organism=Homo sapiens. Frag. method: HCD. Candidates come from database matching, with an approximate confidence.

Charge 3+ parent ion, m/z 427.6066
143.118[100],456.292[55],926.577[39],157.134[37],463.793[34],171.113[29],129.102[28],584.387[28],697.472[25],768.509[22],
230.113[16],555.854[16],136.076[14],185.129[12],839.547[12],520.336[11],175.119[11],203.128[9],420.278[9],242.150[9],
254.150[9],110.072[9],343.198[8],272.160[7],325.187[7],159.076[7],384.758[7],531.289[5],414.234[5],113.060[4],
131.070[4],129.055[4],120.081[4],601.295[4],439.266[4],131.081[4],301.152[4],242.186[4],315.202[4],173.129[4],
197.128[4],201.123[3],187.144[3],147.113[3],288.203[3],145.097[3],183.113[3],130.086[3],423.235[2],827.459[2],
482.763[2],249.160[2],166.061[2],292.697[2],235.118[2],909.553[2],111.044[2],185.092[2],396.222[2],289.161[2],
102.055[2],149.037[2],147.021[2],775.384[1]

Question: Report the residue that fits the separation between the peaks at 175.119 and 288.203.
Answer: The gap is 113.084, which matches leucine or isoleucine (L/I), residue mass 113.084.

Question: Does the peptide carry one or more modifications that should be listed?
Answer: No reportable modification.

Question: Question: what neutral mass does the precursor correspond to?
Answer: Neutral mass = 3 × (m/z − 1.00728) = 1279.798 Da.

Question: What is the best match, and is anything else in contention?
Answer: GLAISAALKPALR 0.99

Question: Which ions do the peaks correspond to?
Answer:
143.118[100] [a_2],456.292[55] [y_4],926.577[39] [y_9],157.134[37] [internal-LA-CO],463.793[34] [y_9^2],171.113[29] [b_2],129.102[28] [none],584.387[28] [y_5],697.472[25] [y_6],768.509[22] [y_7],
230.113[16] [internal-SAA],555.854[16] [y_11^2],136.076[14] [none],185.129[12] [internal-LA],839.547[12] [y_8],520.336[11] [y_10^2],175.119[11] [y_1],203.128[9] [none],420.278[9] [y_8^2],242.150[9] [b_3],
254.150[9] [internal-AIS-H2O],110.072[9] [none],343.198[8] [internal-AISA],272.160[7] [internal-AIS],325.187[7] [none],159.076[7] [internal-SA],384.758[7] [y_7^2],531.289[5] [none],414.234[5] [none],113.060[4] [none],
131.070[4] [none],129.055[4] [none],120.081[4] [none],601.295[4] [none],439.266[4] [y_4-NH3],131.081[4] [internal-SA-CO],301.152[4] [none],242.186[4] [internal-LK],315.202[4] [none],173.129[4] [internal-IS-CO],
197.128[4] [none],201.123[3] [internal-IS],187.144[3] [none],147.113[3] [none],288.203[3] [y_2],145.097[3] [none],183.113[3] [internal-IS-H2O],130.086[3] [none],423.235[2] [none],827.459[2] [none],
482.763[2] [none],249.160[2] [none],166.061[2] [none],292.697[2] [y_5^2],235.118[2] [none],909.553[2] [y_9-NH3],111.044[2] [none],185.092[2] [none],396.222[2] [none],289.161[2] [none],
102.055[2] [none],149.037[2] [none],147.021[2] [none],775.384[1] [none]

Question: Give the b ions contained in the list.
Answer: b2 and b3.

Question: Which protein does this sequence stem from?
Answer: Apolipoprotein F (APOF, Q13790), residues 238 to 250.

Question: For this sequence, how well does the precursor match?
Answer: Theory gives m/z 427.6065; the error is then +0.3 ppm.

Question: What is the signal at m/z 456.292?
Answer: m/z: 456.292 | Ion: y_4 | Description: the last 4 residues (PALR), charge 1+